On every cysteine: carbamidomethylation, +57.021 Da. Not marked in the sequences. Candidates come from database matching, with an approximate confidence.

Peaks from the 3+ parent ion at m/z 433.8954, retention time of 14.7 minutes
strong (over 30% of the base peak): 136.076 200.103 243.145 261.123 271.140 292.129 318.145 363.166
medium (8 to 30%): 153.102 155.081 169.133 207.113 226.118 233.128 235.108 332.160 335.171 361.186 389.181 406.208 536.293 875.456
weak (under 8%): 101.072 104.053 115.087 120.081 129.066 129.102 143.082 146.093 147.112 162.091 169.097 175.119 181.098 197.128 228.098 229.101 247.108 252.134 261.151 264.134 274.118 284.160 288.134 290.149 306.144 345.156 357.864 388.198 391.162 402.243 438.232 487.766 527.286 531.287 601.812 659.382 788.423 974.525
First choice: PMPVSEKEVQR
Posterior probability: 0.90
Elemental formula: C55H94N16O18S
Explained intensity: 9%
Cleavages seen: 9 of 10
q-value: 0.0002
Protein match: Transcription termination/antitermination protein NusG (nusG, A0A0H3CCY8)
Protein's organism: Caulobacter vibrioides
Measured neutral mass: 1298.664 Da
Order not shown by the fragments: V9-Q10
Fragment assignments: 875.456 is y(7), 536.293 is y(9)²⁺, 438.232 is y(7)²⁺, 229.101 is b(2), 659.382 is y(5), 175.119 is y(1), 402.243 is y(3), 974.525 is y(8), 531.287 is y(4), 101.072 is immonium Q, 487.766 is y(8)²⁺, 104.053 is immonium M, 601.812 is y(10)²⁺, 788.423 is y(6), 527.286 is y(9)-H2O²⁺, 357.864 is y(9)³⁺

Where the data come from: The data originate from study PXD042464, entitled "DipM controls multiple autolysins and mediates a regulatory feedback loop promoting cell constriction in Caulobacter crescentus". The material is from Caulobacter vibrioides. Experimental condition: strain: NA1000 derivative; material: cells; extract: anti-FLAG co-immunoprecipitation after formaldehyde crosslinking. Digest: trypsin. Acquisition: HCD on Q Exactive Plus.